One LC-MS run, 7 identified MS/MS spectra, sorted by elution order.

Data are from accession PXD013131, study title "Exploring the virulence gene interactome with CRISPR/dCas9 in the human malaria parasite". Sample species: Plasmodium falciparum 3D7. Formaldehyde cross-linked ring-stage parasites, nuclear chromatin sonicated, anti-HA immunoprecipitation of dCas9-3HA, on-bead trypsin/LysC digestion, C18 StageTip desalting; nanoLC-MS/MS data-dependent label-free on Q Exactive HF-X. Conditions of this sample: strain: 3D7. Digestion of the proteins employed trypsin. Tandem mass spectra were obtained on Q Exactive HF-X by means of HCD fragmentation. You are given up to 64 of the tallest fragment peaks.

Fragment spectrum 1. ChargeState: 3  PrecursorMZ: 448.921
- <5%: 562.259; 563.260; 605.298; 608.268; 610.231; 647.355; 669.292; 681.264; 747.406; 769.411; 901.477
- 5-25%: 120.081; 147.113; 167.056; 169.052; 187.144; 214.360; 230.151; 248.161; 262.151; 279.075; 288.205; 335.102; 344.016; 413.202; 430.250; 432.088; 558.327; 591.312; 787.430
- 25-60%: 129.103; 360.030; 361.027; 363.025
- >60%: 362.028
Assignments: 147.113: y1 +K, 248.161: y2 +T, 591.312: y5 +TNQ, 787.430: y7 +PV, 901.477: y8 +N, 558.327: b5, 129.103: y1-H2O, 230.151: y2-H2O, 187.144: a2
Rank 1: LTTKNPVTNQTK
Confidence: 90%
Modified residues: none
Molecular formula: C57H101N17O20
Intensity explained: 22%
Protein: Eukaryotic peptide chain release factor subunit 1 (PF3D7_0212300, O96203)
Position in protein: 327-338
Protein's organism: Plasmodium falciparum
Residues whose order the peaks leave open: L1-K4, P6-V7, T8-Q10

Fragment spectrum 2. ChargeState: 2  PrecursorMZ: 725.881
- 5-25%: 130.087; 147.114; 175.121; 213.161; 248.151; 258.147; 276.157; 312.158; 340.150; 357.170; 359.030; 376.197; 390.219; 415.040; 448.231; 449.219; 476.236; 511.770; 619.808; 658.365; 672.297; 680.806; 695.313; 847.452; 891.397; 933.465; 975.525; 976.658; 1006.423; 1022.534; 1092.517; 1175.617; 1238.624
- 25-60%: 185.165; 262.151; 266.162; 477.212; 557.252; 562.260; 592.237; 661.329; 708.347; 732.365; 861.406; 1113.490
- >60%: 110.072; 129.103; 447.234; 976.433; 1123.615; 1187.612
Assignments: 147.114: y1 +K, 276.157: y2 +E, 476.236: y4 +AE, 1022.534: y8, 511.770: y8++, 619.808: y10++ +TD, 213.161: b2 +VI, 975.525: b8, 1175.617: b10 +AE, 129.103: y1-H2O, 130.087: y1-NH3, 258.147: y2-H2O, 185.165: a2
Rank 1: VITDFRDKAEEK
Confidence: 90%
Modified residues: none
Molecular formula: C63H103N17O22
Intensity explained: 21%
Protein: Eukaryotic translation initiation factor 3 subunit A (PF3D7_1212700, Q8I5S6)
Position in protein: 90-101
Protein's organism: Plasmodium falciparum
Residues whose order the peaks leave open: V1-I2, T3-D4, F5-K8, A9-E10

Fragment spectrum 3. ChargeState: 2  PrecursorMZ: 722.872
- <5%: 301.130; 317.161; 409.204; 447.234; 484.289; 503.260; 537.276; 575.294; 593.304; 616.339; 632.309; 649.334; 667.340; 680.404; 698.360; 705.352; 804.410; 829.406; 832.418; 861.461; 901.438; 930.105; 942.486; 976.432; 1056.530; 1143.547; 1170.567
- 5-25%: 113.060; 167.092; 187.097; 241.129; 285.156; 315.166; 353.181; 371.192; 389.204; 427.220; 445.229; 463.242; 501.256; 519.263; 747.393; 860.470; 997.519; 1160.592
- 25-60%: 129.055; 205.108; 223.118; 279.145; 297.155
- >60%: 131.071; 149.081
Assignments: 503.260: y4, 616.339: y5 +I, 747.393: y6 +M, 860.470: y7 +L, 997.519: y8 +H, 1160.592: y9 +Y, 285.156: b3 +NGI, 698.360: b6 +YHL, 829.406: b7 +M, 942.486: b8 +I, 1056.530: b9 +N, 1170.567: b10 +N, 1143.547: y9-NH3, 463.242: b8-NH3++
Rank 1: NGIYHLMINNQK
Confidence: 90%
Modified residues: none
Molecular formula: C63H101N19O18S
Intensity explained: 9%
Protein: Multidrug resistance protein 1 (PF3D7_0523000, Q7K6A5)
Position in protein: 684-695
Protein's organism: Plasmodium falciparum
Residues whose order the peaks leave open: N1-I3, Q11-K12

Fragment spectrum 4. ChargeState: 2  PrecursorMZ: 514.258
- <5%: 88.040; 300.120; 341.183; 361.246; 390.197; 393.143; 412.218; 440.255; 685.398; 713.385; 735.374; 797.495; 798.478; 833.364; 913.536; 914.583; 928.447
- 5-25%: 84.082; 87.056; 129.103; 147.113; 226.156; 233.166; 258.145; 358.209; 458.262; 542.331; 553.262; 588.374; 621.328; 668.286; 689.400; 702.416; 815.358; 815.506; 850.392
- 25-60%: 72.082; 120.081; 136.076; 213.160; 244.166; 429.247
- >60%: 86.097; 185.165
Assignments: 147.113: y1 +K, 390.197: y3 +NE, 553.262: y4 +Y, 668.286: y5 +D, 815.358: y6 +F, 928.447: y7 +L, 213.160: b2 +VL, 129.103: y1-H2O, 258.145: y2-H2O, 185.165: a2, 393.143: DYN internal, 72.082: immonium V, 84.082: immonium K-NH3, 86.097: immonium L/I, 87.056: immonium N, 88.040: immonium D, 120.081: immonium F, 136.076: immonium Y
Rank 1: VLFDYNEK
Confidence: 99%
Modified residues: none
Molecular formula: C48H70N10O15
Intensity explained: 68%
Residues whose order the peaks leave open: N6-E7
Likely also present: KESLYNDFIANPK, 3+, precursor 513.60. Ions: 244.166: y2, 358.209: y3, 429.247: y4, 458.262: b4, 542.331: y5, 621.328: b5, 689.400: y6, 735.374: b6, 850.392: b7

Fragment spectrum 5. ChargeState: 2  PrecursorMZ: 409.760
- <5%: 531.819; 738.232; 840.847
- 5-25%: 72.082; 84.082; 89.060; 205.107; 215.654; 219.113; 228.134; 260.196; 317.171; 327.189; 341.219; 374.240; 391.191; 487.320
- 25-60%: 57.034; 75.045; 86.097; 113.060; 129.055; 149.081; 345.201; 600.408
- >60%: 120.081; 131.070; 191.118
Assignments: 260.196: y2 +LK, 374.240: y3 +N, 487.320: y4 +I, 600.408: y5 +L, 219.113: b2 +AF, 191.118: a2, 228.134: IN internal, 341.219: LIN internal, 84.082: immonium K-NH3, 86.097: immonium L/I, 120.081: immonium F
Rank 1: AFLINLK
Confidence: 95%
Modified residues: none
Molecular formula: C40H67N9O9
Intensity explained: 47%
Protein: DNA polymerase delta small subunit, putative (PF3D7_0308000, O77321)
Position in protein: 477-483
Protein's organism: Plasmodium falciparum
Residues whose order the peaks leave open: A1-F2, L6-K7

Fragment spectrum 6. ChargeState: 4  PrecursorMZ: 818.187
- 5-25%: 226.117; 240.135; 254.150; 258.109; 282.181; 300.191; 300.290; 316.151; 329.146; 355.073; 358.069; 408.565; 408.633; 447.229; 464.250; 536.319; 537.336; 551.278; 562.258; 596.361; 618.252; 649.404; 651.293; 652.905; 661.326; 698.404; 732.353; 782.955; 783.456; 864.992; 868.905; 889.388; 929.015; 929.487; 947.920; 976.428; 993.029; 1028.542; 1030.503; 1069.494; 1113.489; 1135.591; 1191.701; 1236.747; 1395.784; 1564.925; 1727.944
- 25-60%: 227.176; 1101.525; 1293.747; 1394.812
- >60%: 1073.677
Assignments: 536.319: y4, 649.404: y5 +L, 1073.677: y9, 537.336: y9++, 1236.747: y10 +Y, 1293.747: y11 +G, 1394.812: y12 +T, 1564.925: y14 +GI, 782.955: y14++, 1727.944: y15 +Y, 929.015: y16++ +E, 993.029: y17++ +Q, 1028.542: y18++ +A, 300.191: b3 +LVS, 1030.503: b10, 1101.525: b11 +A, 282.181: b3-H2O, 227.176: LI internal, 258.109: QE internal, 316.151: SID internal, 329.146: AQE internal, 783.456: y14++ isotope
Rank 1: LVSIDATSENALAQEYGITGYPTLILFNKK
Confidence: 90%
Modified residues: none
Molecular formula: C149H237N35O47
Intensity explained: 54%
Protein: Protein disulfide-isomerase (PF3D7_0827900, C0H4Y6)
Position in protein: 86-115
Protein's organism: Plasmodium falciparum
Residues whose order the peaks leave open: L1-S3, I4-N10, G17-I18, P22-I25, F27-K30

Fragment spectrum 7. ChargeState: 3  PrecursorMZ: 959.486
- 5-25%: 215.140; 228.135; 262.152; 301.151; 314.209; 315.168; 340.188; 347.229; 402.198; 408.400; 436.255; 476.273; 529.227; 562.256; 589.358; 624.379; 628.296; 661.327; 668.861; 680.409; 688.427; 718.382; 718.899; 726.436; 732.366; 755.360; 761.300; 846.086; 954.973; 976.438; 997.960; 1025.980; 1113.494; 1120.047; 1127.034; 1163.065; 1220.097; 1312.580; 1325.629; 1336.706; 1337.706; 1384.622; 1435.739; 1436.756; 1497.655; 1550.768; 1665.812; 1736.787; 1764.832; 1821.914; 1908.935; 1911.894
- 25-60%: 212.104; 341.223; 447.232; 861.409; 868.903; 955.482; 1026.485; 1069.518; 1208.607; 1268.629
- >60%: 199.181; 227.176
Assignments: 347.229: y3 +SLK, 476.273: y4 +E, 589.358: y5 +I, 688.427: y6 +V, 1208.607: y10, 1336.706: y11 +K, 668.861: y11++, 1435.739: y12 +V, 718.382: y12++, 1550.768: y13 +D, 1665.812: y14 +D, 1821.914: y16 +GV, 1908.935: y17 +S, 954.973: y17++, 1163.065: y21++, 1220.097: y22++ +N, 1268.629: y23++ +P, 846.086: y23+++, 1325.629: y24++ +N, 227.176: b2 +LL, 341.223: b3 +N, 199.181: a2, 212.104: NP internal, 228.135: LN internal, 529.227: PNSTE internal, 628.296: PNSTEV internal, 955.482: y17++ isotope, 1337.706: y11 isotope
Rank 1: LLNPNSTEVSGVDDVKDFEEVIESLK
Confidence: 99%
Modified residues: none
Molecular formula: C125H202N30O47
Intensity explained: 55%
Protein: Myosin-A (MyoA, Q8IDR3)
Position in protein: 315-340
Protein's organism: Plasmodium falciparum
Residues whose order the peaks leave open: S6-V9, G11-V12, D17-E20, S24-K26